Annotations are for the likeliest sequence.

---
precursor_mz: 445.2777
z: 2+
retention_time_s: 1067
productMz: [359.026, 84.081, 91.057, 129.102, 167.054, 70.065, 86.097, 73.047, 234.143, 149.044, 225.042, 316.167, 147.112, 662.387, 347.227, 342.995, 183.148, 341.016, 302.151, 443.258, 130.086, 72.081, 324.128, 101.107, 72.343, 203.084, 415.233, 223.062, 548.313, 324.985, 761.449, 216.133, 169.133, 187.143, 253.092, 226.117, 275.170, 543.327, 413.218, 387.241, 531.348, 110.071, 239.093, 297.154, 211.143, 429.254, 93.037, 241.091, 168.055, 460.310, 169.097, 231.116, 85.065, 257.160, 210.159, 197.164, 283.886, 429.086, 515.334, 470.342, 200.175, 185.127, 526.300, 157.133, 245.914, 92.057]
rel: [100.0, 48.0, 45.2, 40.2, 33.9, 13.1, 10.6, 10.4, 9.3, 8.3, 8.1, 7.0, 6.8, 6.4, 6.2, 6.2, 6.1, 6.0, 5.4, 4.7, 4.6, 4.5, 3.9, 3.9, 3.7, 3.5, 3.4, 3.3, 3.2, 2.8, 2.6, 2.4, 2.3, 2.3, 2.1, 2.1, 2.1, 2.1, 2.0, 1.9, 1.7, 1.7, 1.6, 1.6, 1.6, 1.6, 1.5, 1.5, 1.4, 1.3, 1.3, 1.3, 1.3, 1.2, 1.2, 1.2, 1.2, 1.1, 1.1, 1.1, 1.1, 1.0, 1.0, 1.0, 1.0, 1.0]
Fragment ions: 147.112 (y1 +K) | 234.143 (y2 +S) | 347.227 (y3 +I) | 460.310 (y4 +I) | 531.348 (y5 +A) | 662.387 (y6 +M) | 761.449 (y7 +V) | 543.327 (b5) | 129.102 (y1-18) | 130.086 (y1-17) | 216.133 (y2-18) | 210.159 (b2-18) | 211.143 (b2-17) | 413.218 (b4-17) | 526.300 (b5-17) | 101.107 (a1) | 200.175 (a2) | 515.334 (a5) | 72.081 (immonium V) | 84.081 (immonium K-17) | 86.097 (immonium L/I)
Potential peptides:
1) KVMAIISK - 0.90
Modified residues: none
Molecular formula: C40H76N10O10S
Monoisotopic mass: 888.5467 Da
Matched intensity: 33%
Bonds covered: 7 of 7
Source protein: Fumarate hydratase class II (fumC, A0A0K2GC26)
Protein positions: 259-266

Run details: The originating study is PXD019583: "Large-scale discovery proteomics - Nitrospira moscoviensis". Sample: Nitrospira moscoviensis. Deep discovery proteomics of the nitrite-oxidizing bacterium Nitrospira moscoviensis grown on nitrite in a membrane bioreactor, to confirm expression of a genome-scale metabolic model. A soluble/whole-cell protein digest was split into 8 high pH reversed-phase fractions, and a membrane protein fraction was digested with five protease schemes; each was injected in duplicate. Conditions of this sample: run type: fraction series; strain: M-1; genome: NZ_CP011801.1; material: cells; medium: NOB mineral salts medium with nitrite; setting: membrane bioreactor, steady state; extract: soluble protein fraction, high pH reversed-phase fractionated; fraction: high pH fraction 5. The protein sample was treated with trypsin for digestion. MS/MS acquired on Q Exactive.